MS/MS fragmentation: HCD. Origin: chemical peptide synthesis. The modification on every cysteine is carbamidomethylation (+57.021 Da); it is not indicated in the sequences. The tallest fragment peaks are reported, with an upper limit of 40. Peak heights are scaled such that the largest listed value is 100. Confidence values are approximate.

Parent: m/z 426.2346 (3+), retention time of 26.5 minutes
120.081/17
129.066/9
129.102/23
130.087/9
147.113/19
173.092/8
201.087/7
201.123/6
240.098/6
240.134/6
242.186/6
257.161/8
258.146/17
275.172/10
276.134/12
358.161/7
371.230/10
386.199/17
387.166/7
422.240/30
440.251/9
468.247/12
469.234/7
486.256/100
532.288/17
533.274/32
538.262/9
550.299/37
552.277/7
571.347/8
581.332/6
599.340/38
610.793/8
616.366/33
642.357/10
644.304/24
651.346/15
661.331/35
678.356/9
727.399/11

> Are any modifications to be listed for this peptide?
None to report.

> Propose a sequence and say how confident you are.
KLEDLQQFQK
Est. probability: 99%

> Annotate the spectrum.
120.081 -> immonium F | 129.102 -> y1-H2O+ | 130.087 -> y1-NH3+ | 147.113 -> y1+ | 242.186 -> b2+ | 257.161 -> y2-H2O+ | 258.146 -> y2-NH3+ | 275.172 -> y2+ | 276.134 -> int QF | 358.161 -> int LED | 371.230 -> b3+ | 422.240 -> y3+ | 468.247 -> b4-H2O+ | 469.234 -> b4-NH3+ | 486.256 -> b4+ | 532.288 -> y4-H2O+ | 533.274 -> y4-NH3+ | 550.299 -> y4+ | 571.347 -> a5+ | 581.332 -> b5-H2O+ | 599.340 -> b5+ | 661.331 -> y5-NH3+ | 678.356 -> y5+ | 727.399 -> b6+

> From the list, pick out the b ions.
b2, b3, b4, b5 and b6.